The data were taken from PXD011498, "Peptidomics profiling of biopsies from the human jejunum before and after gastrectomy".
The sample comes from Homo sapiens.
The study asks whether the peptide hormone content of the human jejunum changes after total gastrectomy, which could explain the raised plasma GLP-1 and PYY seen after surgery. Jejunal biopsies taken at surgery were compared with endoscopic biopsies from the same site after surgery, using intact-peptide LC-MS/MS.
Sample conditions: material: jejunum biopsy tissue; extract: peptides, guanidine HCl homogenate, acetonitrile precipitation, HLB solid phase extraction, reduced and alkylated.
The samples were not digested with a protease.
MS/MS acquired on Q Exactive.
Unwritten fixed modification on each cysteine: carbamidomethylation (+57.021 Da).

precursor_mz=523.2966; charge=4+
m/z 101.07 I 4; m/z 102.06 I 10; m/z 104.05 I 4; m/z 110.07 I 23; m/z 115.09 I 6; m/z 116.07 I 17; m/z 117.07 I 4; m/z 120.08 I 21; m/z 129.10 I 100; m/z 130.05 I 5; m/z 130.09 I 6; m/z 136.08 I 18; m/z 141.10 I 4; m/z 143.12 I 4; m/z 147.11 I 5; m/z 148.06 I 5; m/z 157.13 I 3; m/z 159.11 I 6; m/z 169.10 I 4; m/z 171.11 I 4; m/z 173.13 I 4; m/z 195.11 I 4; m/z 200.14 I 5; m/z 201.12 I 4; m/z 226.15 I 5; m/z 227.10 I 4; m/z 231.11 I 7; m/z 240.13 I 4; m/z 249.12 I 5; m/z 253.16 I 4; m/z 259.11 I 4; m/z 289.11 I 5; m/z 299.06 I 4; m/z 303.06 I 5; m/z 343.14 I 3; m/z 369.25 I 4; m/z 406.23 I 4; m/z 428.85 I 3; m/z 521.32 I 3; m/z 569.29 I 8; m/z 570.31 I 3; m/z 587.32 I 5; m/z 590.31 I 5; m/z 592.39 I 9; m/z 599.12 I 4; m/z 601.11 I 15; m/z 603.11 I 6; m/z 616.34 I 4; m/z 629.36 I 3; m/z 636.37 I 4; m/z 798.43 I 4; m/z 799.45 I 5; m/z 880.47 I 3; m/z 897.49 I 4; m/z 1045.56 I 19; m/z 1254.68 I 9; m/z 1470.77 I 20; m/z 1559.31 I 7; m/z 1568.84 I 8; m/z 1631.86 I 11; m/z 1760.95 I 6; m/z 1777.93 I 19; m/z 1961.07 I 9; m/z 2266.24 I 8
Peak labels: {"y1": 147.11, "y4": 406.23, "y5": 569.29, "y7": 798.43, "y8": 897.49, "y12": 1254.68, "y14": 1470.77, "y17": 1777.93, "b5": 521.32, "y1-H2O": 129.10, "y1-NH3": 130.09, "y2-H2O": 200.14, "y2-NH3": 201.12, "y8-NH3": 880.47, "a2": 157.13, "immonium E": 102.06, "immonium H": 110.07, "immonium Y": 136.08}
What it could be:
* LAKHAVSEGTKAVTKYTSAK - very likely, 90%
Modifications: none | Calculated monoisotopic mass: 2089.1532 Da | Precursor error: +2.0 ppm | Share of listed intensity explained: 47% | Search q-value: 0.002 | Measured neutral mass: 2089.157 Da | Order not shown by the fragments: L1-K3, H4-A5, S7-E8, G9-A12, T14-K15, T17-A19